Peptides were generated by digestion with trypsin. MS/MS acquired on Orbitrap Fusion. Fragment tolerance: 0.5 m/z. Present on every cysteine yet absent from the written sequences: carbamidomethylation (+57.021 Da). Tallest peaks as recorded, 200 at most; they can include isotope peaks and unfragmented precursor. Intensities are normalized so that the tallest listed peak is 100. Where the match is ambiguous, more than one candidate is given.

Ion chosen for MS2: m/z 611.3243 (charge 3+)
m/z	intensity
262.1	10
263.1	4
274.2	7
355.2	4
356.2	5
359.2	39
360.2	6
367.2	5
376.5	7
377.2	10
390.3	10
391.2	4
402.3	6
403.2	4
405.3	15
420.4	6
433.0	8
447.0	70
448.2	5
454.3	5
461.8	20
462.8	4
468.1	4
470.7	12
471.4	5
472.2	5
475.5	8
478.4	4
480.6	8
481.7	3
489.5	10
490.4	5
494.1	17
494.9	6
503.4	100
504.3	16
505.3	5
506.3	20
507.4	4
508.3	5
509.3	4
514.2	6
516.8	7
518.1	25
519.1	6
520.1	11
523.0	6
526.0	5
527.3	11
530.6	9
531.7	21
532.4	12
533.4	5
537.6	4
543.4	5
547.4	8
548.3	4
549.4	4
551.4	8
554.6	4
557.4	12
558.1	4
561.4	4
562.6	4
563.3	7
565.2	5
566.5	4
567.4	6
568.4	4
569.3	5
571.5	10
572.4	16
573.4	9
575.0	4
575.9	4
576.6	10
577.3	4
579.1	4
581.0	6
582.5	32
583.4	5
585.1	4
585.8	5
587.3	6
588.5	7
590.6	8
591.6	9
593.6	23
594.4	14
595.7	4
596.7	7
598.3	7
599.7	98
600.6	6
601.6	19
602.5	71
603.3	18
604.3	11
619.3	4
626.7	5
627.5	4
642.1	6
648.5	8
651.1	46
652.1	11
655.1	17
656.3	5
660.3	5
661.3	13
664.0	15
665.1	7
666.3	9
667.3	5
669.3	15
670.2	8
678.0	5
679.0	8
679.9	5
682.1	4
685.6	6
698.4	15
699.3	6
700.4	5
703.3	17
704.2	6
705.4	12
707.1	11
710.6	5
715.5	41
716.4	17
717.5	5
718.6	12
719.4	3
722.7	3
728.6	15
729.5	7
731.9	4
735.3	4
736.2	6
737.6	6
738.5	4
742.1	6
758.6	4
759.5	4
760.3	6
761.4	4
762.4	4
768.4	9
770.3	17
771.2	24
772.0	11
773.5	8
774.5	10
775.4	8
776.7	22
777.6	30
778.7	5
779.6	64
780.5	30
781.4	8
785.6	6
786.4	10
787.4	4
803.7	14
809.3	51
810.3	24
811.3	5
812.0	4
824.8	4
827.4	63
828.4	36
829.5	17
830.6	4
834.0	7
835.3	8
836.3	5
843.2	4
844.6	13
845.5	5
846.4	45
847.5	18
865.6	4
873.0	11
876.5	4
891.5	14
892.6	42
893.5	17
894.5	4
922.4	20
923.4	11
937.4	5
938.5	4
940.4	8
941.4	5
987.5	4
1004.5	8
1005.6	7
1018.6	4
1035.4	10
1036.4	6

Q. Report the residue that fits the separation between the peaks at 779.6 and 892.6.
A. Taking the difference yields 113.0, in agreement with leucine or isoleucine (L/I), residue mass 113.1.

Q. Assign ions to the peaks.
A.
b10^2	503.4
b9^2	447.0
b8	779.6
y7	827.4
b9	892.6
y7 13C	828.4
b12^2	582.5
b8 13C	780.5
y4	506.3
y6	770.3
b9 13C	893.5
b13^2	664.0
y5	669.3
b14^2	728.6
y8^2	470.7
y9^2	527.3
y2	262.1
y3	377.2
b8^2	390.3
b7	666.3
y8	940.4
y5 13C	670.2
b7 13C	667.3
y8 13C	941.4
b5	508.3
y4 13C	507.4

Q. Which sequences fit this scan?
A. AHSLVTGIILGTYEDSR (99%)

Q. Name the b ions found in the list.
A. b5, b7, b8, b9, b10, b12, b13 and b14.

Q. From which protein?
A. Cytosol aminopeptidase domain-containing protein (KP509_25G052500, A0A8T2RS95), residues 151 to 167.

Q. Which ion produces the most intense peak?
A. Identity of m/z 503.4: b10^2 - the first 10 residues (AHSLVTGIIL), charge 2+.